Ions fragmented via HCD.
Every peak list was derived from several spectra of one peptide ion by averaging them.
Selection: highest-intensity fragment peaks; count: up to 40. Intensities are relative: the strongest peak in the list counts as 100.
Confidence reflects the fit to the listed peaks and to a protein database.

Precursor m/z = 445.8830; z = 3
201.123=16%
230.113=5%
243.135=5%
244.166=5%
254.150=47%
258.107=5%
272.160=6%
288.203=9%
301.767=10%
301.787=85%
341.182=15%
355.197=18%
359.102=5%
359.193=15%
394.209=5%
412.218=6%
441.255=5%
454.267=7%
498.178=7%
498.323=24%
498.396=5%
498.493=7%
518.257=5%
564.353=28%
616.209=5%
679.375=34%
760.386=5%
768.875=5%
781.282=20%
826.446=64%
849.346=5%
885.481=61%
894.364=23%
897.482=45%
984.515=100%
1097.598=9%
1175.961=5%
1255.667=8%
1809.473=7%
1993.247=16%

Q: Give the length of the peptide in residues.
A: Residue count: 11.

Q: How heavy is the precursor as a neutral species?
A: Multiplying (m/z − 1.00728) by 3 gives a neutral mass of 1334.627 Da.

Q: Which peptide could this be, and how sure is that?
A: AS[Phospho]LSAFDYLIR
Confidence: 0.95
Other possibilities: ASLS[Phospho]AFDYLIR 0.05
The doubt is over which residue is modified.

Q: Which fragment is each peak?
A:
| m/z | ion |
|---|---|
| 984.515 | y8 |
| 826.446 | y6 |
| 254.150 | b3-98 |
| 897.482 | y7 |
| 679.375 | y5 |
| 564.353 | y4 |
| 201.123 | LS internal |
| 341.182 | b4-98 |
| 1097.598 | y9 |
| 288.203 | y2 |
| 272.160 | LSA internal |
| 412.218 | b5-98 |

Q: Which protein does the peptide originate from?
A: Alkyl hydroperoxide reductase subunit F (ahpF, P35340), residues 507 to 517.